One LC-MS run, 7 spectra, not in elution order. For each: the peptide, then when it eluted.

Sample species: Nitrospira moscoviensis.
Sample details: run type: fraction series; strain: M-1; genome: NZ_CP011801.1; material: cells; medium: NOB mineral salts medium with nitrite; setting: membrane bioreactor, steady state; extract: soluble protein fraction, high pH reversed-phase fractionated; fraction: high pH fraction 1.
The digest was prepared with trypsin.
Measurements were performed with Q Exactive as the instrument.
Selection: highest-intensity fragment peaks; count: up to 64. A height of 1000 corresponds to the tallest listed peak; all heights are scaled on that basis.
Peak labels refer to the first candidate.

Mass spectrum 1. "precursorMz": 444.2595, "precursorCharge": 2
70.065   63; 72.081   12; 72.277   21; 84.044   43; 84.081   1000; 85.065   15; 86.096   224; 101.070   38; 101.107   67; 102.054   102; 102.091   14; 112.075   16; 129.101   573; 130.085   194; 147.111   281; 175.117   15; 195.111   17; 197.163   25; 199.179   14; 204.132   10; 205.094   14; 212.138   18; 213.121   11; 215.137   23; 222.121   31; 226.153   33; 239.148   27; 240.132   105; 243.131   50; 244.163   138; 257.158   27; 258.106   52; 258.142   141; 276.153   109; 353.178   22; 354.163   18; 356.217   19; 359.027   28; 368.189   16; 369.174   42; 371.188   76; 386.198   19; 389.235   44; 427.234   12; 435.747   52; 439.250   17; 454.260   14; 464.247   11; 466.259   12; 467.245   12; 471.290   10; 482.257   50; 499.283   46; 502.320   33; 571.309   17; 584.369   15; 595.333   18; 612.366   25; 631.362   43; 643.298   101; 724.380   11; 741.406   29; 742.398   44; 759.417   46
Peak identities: 147.111 y1 +K | 276.153 y2 +E | 389.235 y3 +I | 502.320 y4 +L | 631.362 y5 +E | 759.417 y6 +Q | 257.158 b2 +KQ | 386.198 b3 +E | 499.283 b4 +L | 612.366 b5 +I | 741.406 b6 +E | 129.101 y1-H2O | 130.085 y1-NH3 | 258.142 y2-H2O | 239.148 b2-H2O | 240.132 b2-NH3 | 368.189 b3-H2O | 369.174 b3-NH3 | 482.257 b4-NH3 | 724.380 b6-NH3 | 101.107 a1 | 471.290 a4 | 584.369 a5 | 435.747 precursor-NH3^2 | 353.178 internal-QEL-H2O | 356.217 internal-ELI | 371.188 internal-QEL | 84.044 E-H2O immonium | 84.081 K-NH3 immonium | 86.096 L/I immonium | 101.070 Q immonium | 102.054 E immonium
Sequence: KQELIEK
Confidence in the match: high, 99%
RT (min): 4.2

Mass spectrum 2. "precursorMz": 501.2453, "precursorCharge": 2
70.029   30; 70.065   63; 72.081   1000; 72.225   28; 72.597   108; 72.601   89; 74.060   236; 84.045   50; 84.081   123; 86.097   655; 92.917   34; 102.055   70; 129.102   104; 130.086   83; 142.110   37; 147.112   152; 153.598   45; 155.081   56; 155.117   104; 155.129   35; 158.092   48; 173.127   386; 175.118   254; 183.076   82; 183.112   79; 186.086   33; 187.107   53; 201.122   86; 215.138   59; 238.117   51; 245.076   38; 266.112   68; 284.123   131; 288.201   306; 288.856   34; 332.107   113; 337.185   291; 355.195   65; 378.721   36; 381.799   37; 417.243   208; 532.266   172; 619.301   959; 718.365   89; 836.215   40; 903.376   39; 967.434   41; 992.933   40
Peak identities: 175.118 y1 +R | 288.201 y2 +I | 417.243 y3 +E | 532.266 y4 +D | 619.301 y5 +S | 718.365 y6 +V | 183.076 b2 +[Gln->pyro-Glu]-QA | 284.123 b3 +T | 158.092 y1-NH3 | 266.112 b3-H2O | 84.045 a1 | 155.081 a2 | 173.127 internal-TV-CO | 183.112 internal-TV-H2O | 187.107 internal-VS | 201.122 internal-TV | 245.076 internal-DE | 332.107 internal-SDE | 72.081 V immonium | 74.060 T immonium | 86.097 L/I immonium | 102.055 E immonium
Sequence: [Gln->pyro-Glu]-QATVSDEIR
Confidence in the match: high, 99%
RT (min): 39.2

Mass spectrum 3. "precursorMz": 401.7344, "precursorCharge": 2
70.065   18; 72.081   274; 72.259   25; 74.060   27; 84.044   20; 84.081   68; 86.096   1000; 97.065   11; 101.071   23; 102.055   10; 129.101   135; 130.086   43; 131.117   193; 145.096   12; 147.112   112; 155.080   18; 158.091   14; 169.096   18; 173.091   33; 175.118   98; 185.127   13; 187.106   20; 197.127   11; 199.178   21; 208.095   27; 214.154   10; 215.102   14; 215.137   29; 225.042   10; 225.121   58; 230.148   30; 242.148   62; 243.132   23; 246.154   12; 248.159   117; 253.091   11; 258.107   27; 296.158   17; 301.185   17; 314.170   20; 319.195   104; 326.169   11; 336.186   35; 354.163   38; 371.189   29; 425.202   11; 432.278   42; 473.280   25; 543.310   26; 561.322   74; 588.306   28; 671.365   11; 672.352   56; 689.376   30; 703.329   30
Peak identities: 147.112 y1 +K | 248.159 y2 +T | 319.195 y3 +A | 432.278 y4 +I | 561.322 y5 +E | 689.376 y6 +Q | 242.148 b2 +LQ | 371.189 b3 +E | 129.101 y1-H2O | 130.086 y1-NH3 | 230.148 y2-H2O | 301.185 y3-H2O | 543.310 y5-H2O | 671.365 y6-H2O | 672.352 y6-NH3 | 336.186 y6-H2O^2 | 225.121 b2-NH3 | 354.163 b3-NH3 | 214.154 a2 | 145.096 internal-AT-CO | 155.080 internal-AT-H2O | 173.091 internal-AT | 185.127 internal-IA | 215.137 internal-EI-CO | 243.132 internal-EI | 258.107 internal-QE | 296.158 internal-EIA-H2O | 314.170 internal-EIA | 74.060 T immonium | 84.044 E-H2O immonium | 84.081 K-NH3 immonium | 86.096 L/I immonium | 101.071 Q immonium | 102.055 E immonium
Sequence: LQEIATK
Confidence in the match: high, 99%
RT (min): 11.3

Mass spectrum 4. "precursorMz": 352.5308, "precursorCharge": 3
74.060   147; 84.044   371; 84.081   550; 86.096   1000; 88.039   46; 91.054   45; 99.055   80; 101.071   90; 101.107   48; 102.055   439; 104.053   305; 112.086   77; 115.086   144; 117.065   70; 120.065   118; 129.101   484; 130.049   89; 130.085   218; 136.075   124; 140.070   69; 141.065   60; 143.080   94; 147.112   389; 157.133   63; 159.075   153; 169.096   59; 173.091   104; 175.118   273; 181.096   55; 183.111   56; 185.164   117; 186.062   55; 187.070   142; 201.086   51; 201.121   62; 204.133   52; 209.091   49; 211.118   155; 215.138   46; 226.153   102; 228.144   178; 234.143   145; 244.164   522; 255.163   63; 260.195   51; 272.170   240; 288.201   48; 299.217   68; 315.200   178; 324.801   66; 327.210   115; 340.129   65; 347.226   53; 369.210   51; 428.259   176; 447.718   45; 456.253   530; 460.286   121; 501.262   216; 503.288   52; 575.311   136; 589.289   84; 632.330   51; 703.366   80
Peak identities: 147.112 y1 +K | 74.060 y1^2 | 244.164 y2 +P | 315.200 y3 +A | 501.262 y5 +GE | 228.144 b2 +AR | 327.210 b3 +V | 456.253 b4 +E | 129.101 y1-H2O | 130.085 y1-NH3 | 226.153 y2-H2O | 211.118 b2-NH3 | 299.217 a3 | 428.259 a4 | 84.044 E-H2O immonium | 84.081 K-NH3 immonium | 101.107 K immonium | 102.055 E immonium | 112.086 R-NH3 immonium
Sequence: ARVEVGEAPK
Confidence in the match: high, 99%
RT (min): 10.9

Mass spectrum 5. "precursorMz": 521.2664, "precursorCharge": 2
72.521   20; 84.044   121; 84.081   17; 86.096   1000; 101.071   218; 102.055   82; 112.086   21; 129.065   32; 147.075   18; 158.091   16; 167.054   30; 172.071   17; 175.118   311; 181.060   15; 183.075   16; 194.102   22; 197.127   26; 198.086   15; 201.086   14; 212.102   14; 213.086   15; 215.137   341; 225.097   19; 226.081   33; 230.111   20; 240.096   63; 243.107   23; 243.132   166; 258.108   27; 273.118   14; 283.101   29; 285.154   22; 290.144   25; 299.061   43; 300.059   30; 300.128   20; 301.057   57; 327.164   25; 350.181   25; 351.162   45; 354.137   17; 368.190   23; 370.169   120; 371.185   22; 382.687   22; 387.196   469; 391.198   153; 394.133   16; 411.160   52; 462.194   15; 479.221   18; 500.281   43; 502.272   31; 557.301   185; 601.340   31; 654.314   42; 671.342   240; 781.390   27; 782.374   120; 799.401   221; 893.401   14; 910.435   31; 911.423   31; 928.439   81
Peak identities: 175.118 y1 +R | 290.144 y2 +D | 387.196 y3 +P | 500.281 y4 +L | 557.301 y5 +G | 671.342 y6 +N | 799.401 y7 +Q | 928.439 y8 +E | 243.132 b2 +IE | 158.091 y1-NH3 | 273.118 y2-NH3 | 370.169 y3-NH3 | 654.314 y6-NH3 | 781.390 y7-H2O | 782.374 y7-NH3 | 391.198 y7-H2O^2 | 910.435 y8-H2O | 911.423 y8-NH3 | 215.137 a2 | 172.071 internal-NG | 213.086 internal-PD | 230.111 internal-EQ-CO | 240.096 internal-EQ-H2O | 243.107 internal-QN | 258.108 internal-EQ | 285.154 internal-NGL | 300.128 internal-QNG | 84.044 E-H2O immonium | 86.096 L/I immonium | 101.071 Q immonium | 102.055 E immonium | 112.086 R-NH3 immonium
Sequence: IEQNGLPDR
Confidence in the match: high, 99%
RT (min): 21.7

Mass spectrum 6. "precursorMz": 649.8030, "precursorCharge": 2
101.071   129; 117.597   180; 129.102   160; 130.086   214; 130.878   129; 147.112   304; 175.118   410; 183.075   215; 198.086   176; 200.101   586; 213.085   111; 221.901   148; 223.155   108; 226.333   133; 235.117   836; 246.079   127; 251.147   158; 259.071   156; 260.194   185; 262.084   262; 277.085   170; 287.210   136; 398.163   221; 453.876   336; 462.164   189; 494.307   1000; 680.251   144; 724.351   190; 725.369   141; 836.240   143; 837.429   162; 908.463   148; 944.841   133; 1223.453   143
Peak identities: 147.112 y1 +K | 260.194 y2 +I | 494.307 y4 +PH | 724.351 y6 +DD | 837.429 y7 +L | 908.463 y8 +A | 262.084 b3 +GGM[Oxidation] | 462.164 b5 +EA | 129.102 y1-H2O | 130.086 y1-NH3 | 198.086 b3-CH4SO | 398.163 b5-CH4SO
Sequence: GGM[Oxidation]EALDDPHIK
Confidence in the match: high, 99%
RT (min): 24.0

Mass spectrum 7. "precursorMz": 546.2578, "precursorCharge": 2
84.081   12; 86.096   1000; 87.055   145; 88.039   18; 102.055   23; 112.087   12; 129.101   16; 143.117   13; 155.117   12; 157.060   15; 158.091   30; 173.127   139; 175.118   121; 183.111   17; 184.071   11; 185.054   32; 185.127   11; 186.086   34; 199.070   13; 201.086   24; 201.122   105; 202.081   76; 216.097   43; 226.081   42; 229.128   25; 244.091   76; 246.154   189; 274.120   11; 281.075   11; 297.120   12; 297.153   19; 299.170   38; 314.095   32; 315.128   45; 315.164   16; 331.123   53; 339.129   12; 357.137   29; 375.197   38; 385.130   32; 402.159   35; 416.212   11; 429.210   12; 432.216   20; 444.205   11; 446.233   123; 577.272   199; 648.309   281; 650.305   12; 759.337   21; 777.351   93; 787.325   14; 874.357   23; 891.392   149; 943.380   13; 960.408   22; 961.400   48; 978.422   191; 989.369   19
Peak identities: 175.118 y1 +R | 246.154 y2 +A | 375.197 y3 +E | 446.233 y4 +A | 577.272 y5 +M | 648.309 y6 +A | 777.351 y7 +E | 891.392 y8 +N | 978.422 y9 +S | 201.122 b2 +IS | 315.164 b3 +N | 444.205 b4 +E | 158.091 y1-NH3 | 229.128 y2-NH3 | 429.210 y4-NH3 | 759.337 y7-H2O | 960.408 y9-H2O | 961.400 y9-NH3 | 183.111 b2-H2O | 297.153 b3-H2O | 173.127 a2 | 416.212 a4 | 184.071 internal-SN-H2O | 201.086 internal-EA | 202.081 internal-SN | 216.097 internal-NE-CO | 226.081 internal-NE-H2O | 244.091 internal-NE | 274.120 internal-AMA | 297.120 internal-NEA-H2O | 315.128 internal-NEA | 331.123 internal-SNE | 402.159 internal-SNEA | 86.096 L/I immonium | 87.055 N immonium | 102.055 E immonium | 112.087 R-NH3 immonium
Sequence: ISNEAMAEAR
Confidence in the match: high, 99%
RT (min): 20.7